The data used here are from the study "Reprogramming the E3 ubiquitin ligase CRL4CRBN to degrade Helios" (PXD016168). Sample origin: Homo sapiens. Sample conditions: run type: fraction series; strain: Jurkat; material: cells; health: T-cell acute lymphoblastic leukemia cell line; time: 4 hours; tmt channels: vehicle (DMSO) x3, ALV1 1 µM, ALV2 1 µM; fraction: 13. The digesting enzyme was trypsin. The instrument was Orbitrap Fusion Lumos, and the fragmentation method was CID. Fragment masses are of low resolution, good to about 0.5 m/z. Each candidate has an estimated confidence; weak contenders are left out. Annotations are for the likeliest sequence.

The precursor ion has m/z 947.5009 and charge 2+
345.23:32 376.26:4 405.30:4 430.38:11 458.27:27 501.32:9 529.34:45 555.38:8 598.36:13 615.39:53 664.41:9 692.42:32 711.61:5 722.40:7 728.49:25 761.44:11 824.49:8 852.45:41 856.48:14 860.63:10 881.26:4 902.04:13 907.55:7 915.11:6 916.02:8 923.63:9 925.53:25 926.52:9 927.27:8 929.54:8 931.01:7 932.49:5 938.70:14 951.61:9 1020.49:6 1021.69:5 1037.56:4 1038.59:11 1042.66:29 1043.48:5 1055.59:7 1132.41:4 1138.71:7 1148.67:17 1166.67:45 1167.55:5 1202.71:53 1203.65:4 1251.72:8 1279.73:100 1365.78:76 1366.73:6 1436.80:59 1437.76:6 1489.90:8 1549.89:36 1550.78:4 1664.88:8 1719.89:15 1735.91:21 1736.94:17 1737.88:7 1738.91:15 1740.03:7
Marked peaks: y(3) +TER = 405.30, y(5) +PL = 615.39, y(6) +L = 728.49, y(7) +Q = 856.48, y(9) +VS = 1042.66, y(10) +C[Carbamidomethyl] = 1202.71, y(11) +Y = 1365.78, y(12) +A = 1436.80, y(13) +L = 1549.89, b(1) +[TMT6plex]-D = 345.23, b(2) +L = 458.27, b(3) +A = 529.34, b(4) +Y = 692.42, b(5) +C[Carbamidomethyl] = 852.45, b(6) +V = 951.61, b(7) +S = 1038.59, b(8) +Q = 1166.67, b(9) +L = 1279.73, b(11) +PL = 1489.90, b(13) +TE = 1719.89, y(5)-NH3 = 598.36, y(8)-H2O = 925.53, b(7)-H2O = 1020.49, b(8)-H2O = 1148.67, a(2) = 430.38, a(4) = 664.41, a(5) = 824.49, a(6) = 923.63, a(8) = 1138.71, a(9) = 1251.72, y(4)-NH3 or a(3) = 501.32, precursor-H2O 2+ = 938.70, y(9) isotope = 1043.48, b(8) isotope = 1167.55, y(10) isotope = 1203.65, y(11) isotope = 1366.73, y(12) isotope = 1437.76, y(13) isotope = 1550.78
Possible sequences: {"[TMT6plex]-DLAYC[Carbamidomethyl]VSQLPLTER": 0.99}
Mods: a TMT 6/10/11-plex tag on the N-terminus and carbamidomethylation on C5
Elemental formula: C80[13C]4H137N20[15N]O26S
Theoretical neutral mass: 1892.9869 Da
Precursor mass error: +0.2 ppm
Intensity explained: 80%
Bonds covered: 11 of 13
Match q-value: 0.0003
Source protein: Condensin complex subunit 1 (NCAPD2, Q15021)
Position in protein: 1225-1238
Precursor neutral mass: 1892.987 Da